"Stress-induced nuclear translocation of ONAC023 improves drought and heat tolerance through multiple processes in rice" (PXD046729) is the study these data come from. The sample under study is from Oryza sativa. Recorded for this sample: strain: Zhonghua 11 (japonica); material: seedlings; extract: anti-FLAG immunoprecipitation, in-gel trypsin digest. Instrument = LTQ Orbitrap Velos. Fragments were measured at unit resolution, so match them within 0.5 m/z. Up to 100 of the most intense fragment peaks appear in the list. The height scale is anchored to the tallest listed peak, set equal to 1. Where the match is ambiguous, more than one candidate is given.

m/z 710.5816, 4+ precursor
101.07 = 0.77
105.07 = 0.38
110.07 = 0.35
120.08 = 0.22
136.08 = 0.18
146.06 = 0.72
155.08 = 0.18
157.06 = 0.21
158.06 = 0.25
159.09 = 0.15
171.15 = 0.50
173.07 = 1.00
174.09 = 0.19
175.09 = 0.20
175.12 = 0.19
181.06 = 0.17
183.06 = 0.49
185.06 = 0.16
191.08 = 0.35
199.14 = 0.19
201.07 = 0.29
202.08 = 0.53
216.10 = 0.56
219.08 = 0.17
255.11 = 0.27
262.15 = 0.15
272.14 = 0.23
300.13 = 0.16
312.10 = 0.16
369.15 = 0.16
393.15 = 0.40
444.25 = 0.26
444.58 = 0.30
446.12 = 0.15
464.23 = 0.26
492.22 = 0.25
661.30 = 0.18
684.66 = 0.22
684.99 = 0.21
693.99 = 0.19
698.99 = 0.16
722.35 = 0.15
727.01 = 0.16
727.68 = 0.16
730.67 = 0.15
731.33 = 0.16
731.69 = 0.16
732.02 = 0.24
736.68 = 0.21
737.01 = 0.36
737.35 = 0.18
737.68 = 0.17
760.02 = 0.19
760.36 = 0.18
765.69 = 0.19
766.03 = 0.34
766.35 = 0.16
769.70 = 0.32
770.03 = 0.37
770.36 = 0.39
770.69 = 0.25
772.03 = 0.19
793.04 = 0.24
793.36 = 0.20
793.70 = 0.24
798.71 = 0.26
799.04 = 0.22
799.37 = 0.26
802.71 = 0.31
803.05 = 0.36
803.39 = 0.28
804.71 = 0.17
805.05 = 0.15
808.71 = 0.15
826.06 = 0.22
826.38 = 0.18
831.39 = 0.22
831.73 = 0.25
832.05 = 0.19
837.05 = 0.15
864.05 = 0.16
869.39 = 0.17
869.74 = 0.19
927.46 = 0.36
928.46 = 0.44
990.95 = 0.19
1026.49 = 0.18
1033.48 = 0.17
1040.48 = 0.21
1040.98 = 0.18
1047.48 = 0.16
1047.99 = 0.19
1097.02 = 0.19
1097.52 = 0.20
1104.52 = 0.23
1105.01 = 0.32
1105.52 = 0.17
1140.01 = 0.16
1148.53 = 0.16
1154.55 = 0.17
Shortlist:
1) IHNEHEAPY(+79.97)DFREKFTLWAIDK | leaning, 80%
Precursor neutral mass: 2838.297 Da
Peak labels: 262.15 y2, 446.12 y4, 1040.48 y16++, 183.06 b3++, 760.36 b6, 831.39 b7, 928.46 b8, 1047.99 b16++, 737.01 b17+++ or y17+++, 1104.52 b17++ or y9-NH3, 110.07 imm. H, 120.08 imm. F